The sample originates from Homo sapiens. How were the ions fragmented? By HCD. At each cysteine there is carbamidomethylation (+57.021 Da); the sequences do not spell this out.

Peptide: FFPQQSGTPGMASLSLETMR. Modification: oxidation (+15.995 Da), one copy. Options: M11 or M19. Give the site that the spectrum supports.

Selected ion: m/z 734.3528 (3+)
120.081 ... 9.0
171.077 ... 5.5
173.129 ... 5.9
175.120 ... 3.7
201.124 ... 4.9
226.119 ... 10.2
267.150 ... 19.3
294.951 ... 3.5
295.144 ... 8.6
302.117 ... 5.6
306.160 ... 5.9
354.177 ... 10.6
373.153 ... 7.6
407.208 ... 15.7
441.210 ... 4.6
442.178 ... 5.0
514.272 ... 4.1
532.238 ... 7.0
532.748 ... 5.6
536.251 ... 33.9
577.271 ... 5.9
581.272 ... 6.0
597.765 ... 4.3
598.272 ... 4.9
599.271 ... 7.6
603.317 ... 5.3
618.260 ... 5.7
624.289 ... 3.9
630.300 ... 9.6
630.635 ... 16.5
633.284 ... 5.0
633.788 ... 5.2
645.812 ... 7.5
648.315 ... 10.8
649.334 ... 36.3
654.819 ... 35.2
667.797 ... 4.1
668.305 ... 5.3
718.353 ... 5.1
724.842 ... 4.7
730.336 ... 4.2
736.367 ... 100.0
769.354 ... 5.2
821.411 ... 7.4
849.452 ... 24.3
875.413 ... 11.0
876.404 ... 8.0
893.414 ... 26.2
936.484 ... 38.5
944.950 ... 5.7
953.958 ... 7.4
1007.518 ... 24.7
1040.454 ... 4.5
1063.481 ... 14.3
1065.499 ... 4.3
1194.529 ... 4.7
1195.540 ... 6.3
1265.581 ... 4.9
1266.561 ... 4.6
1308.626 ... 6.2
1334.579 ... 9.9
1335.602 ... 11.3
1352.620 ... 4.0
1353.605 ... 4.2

The modified site is M11, giving FFPQQSGTPGM[+15.9949]ASLSLETMR. M11, not M19, is consistent with y5 at 649.334, y6 at 736.367 and y8 at 936.484.

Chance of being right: 99%
Peak annotations:
120.081: imm F
173.129: internal SL-28
175.120: y1
201.124: internal SL
226.119: internal PQ
267.150: a2
295.144: b2
302.117: internal PGM[+15.9949]
306.160: y2
354.177: internal PQQ
373.153: internal PGM[+15.9949]A
407.208: y3
441.210: internal PQQS
536.251: y4
630.300: b5-18
645.812: y12-18(2+)
648.315: b5
649.334: y5
654.819: y12(2+)
718.353: y6-18
724.842: y14-18(2+)
736.367: y6
849.452: y7
875.413: b8-18
893.414: b8
936.484: y8
944.950: y18-18(2+)
953.958: y18(2+)
1007.518: y9
1194.529: b11
1195.540: b11 13C
1308.626: y12
1334.579: b13-18